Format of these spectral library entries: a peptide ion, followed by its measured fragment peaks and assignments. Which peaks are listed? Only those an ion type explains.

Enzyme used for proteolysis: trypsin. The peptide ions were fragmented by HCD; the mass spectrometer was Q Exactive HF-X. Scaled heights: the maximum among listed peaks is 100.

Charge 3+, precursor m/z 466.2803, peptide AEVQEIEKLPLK
101.073 : 14 Q immonium
102.057 : 25 E immonium
129.104 : 42 y1-H2O
130.088 : 21 y1-NH3
147.115 : 37 y1
173.095 : 100 a2
201.090 : 50 b2
242.190 : 8 y2-H2O
357.182 : 12 int EVQ
357.255 : 31 y3
470.340 : 9 y4
540.334 : 22 y9-H2O^2
540.829 : 32 y9-NH3^2
549.340 : 16 y9^2
598.437 : 9 y5
598.875 : 32 y10^2
654.396 : 9 y11-H2O^2
663.399 : 8 y11^2
727.487 : 15 y6
840.574 : 12 y7
969.612 : 27 y8
Conf.: 99%

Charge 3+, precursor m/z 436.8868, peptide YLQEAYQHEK
101.073 : 7 Q immonium
102.057 : 3 E immonium
110.074 : 5 H immonium
129.104 : 19 y1-H2O
130.088 : 9 y1-NH3
136.078 : 100 Y immonium
147.115 : 16 y1
230.118 : 2 int QE-CO
242.154 : 5 int LQ
249.164 : 29 a2
258.114 : 3 int QE
258.152 : 4 y2-H2O
267.114 : 4 int HE
276.160 : 5 y2
277.160 : 3 b2
352.680 : 3 y5^2
388.193 : 5 y6^2
413.222 : 8 y3
443.713 : 4 y7-H2O^2
507.743 : 16 y8-H2O^2
508.238 : 19 b8-H2O^2
523.276 : 3 y4-H2O
524.258 : 5 y4-NH3
541.285 : 4 y4
704.348 : 6 y5
775.380 : 9 y6
904.429 : 7 y7
Conf.: 99%

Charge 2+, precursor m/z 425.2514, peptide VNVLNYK
129.104 : 20 y1-H2O
130.088 : 10 y1-NH3
136.077 : 16 Y immonium
147.115 : 22 y1
186.127 : 28 a2
197.095 : 26 b2-NH3
214.122 : 100 b2
310.181 : 41 y2
313.192 : 7 b3
327.208 : 22 int NVL
407.197 : 17 y3-NH3
441.252 : 7 int NVLN
520.285 : 6 y4-NH3
537.311 : 71 y4
636.382 : 75 y5
733.398 : 35 y6-NH3
750.426 : 76 y6
Conf.: 99%